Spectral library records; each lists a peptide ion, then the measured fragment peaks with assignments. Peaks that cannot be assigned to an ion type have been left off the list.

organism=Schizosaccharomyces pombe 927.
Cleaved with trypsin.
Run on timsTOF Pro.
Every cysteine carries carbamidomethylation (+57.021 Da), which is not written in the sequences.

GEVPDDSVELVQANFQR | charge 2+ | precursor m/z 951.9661
328.113 11 internal PDD
547.256 6 y4-NH3
564.284 7 y4
613.247 8 b6
635.326 23 y5
643.259 18 internal PDDSVE
763.386 62 y6
781.339 8 b8-H2O
799.339 7 b8
862.456 50 y7
975.540 16 y8
1041.480 14 b10
1104.573 8 y9
1599.757 16 y14-H2O
1617.786 100 y14
1716.851 17 y15
1902.922 38 parent
P(correct): 99%

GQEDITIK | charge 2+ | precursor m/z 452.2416
260.195 11 y2
330.166 37 internal DIT
343.232 4 y3-H2O
358.160 7 internal EDI
361.243 66 y3
459.209 23 internal EDIT
474.326 32 y4
589.355 66 y5
700.388 24 y6-H2O
718.397 100 y6
829.428 17 y7-NH3
P(correct): 99%

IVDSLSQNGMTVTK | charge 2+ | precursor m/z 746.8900
248.159 9 y2
284.124 8 internal VDS-H2O
298.138 6 internal DSL-H2O
302.132 7 internal VDS
316.149 7 internal DSL
328.187 17 b3
347.230 8 y3
387.223 6 a4
397.207 29 b4-H2O
403.184 3 internal DSLS
404.159 3 internal NGMT
415.220 30 b4
448.274 18 y4
500.310 16 a5
510.291 9 b5-H2O
528.301 9 b5
579.317 12 y5
615.336 4 b6
636.338 35 y6
681.827 3 y13-NH3++
690.346 3 y13++
725.384 6 b7-H2O
733.357 4 y7-NH3
743.394 5 b7
750.381 47 y7
857.436 3 b8
861.406 17 y8-NH3
878.439 35 y8
947.465 3 y9-H2O
948.442 13 y9-NH3
965.473 100 y9
1061.538 3 y10-NH3
1078.557 12 y10
1128.542 3 b11-H2O
1165.591 24 y11
1263.591 10 y12-NH3
1280.616 40 y12
1361.676 11 y13-H2O
P(correct): 99%